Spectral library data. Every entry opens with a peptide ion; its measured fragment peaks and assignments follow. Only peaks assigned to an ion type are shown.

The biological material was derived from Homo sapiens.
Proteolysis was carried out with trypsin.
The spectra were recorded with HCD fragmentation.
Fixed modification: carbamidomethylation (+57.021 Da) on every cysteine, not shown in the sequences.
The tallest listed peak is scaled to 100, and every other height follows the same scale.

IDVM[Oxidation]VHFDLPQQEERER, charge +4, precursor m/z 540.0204
110.0724, 19 imm. H;
120.0820, 24 imm. F;
175.1205, 17 y1;
201.1253, 24 a2;
229.1208, 17 b2;
362.1410, 28 int(DVM[Oxidation]);
528.5948, 50 y12^3+;
536.2661, 28 y8^2+;
592.8099, 69 y9^2+;
610.6310, 36 y14^3+;
610.9655, 47 y14^3+ isotope;
643.6533, 57 y15^3+;
650.3229, 36 y10^2+;
681.9961, 98 y16^3+;
723.8582, 93 y11^2+;
792.3882, 100 y12^2+;
841.9227, 50 y13^2+
Certainty: near certain, 99%